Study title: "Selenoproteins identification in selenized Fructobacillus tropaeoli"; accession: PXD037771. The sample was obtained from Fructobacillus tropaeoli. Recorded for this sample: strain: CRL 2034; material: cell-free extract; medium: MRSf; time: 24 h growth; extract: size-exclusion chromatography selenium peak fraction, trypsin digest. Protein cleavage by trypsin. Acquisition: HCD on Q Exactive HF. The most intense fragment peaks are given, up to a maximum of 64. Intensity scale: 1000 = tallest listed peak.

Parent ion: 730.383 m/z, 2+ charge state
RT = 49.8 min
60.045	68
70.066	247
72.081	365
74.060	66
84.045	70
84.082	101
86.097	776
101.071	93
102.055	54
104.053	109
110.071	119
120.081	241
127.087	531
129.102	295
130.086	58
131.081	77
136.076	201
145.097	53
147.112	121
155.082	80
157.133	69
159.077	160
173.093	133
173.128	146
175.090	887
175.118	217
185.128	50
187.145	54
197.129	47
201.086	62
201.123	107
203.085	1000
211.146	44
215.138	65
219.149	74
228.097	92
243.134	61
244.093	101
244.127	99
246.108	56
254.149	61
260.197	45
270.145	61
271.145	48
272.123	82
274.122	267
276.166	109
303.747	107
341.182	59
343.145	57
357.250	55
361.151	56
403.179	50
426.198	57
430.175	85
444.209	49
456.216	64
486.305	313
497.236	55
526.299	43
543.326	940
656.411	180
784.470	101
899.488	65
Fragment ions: 60.045 is immonium S, 70.066 is immonium P, 74.060 is immonium T, 84.045 is immonium Q-NH3, 86.097 is immonium L/I, 101.071 is immonium Q, 104.053 is immonium M, 127.087 is GP-CO internal, 131.081 is AS-CO internal, 155.082 is GP internal, 159.077 is AS internal, 173.128 is SL-CO internal, 175.090 is a2, 175.118 is y1, 187.145 is LT-CO internal, 197.129 is LT-H2O internal, 201.123 is SL internal, 203.085 is b2, 211.146 is PL internal, 215.138 is LT internal, 228.097 is ASS-H2O internal, 244.093 is DQ internal, 246.108 is ASS internal, 274.122 is b3, 276.166 is y2, 343.145 is b4-H2O, 361.151 is b4, 403.179 is SSLD internal, 430.175 is b5-H2O, 444.209 is SLDQ internal, 486.305 is y4, 526.299 is y5-NH3, 543.326 is y5, 656.411 is y6, 784.470 is y7, 899.488 is y8
Best candidate: AMASSLDQIGPLTR
P(correct): 99%
Competing matches: none
Mods: none; Protein: Glutamyl-tRNA(Gln) amidotransferase subunit A (gatA, A0ABM9MRG3); Organism: Fructobacillus tropaeoli; Precursor neutral mass: 1458.751 Da; Peptide ends: one end was not made by the enzyme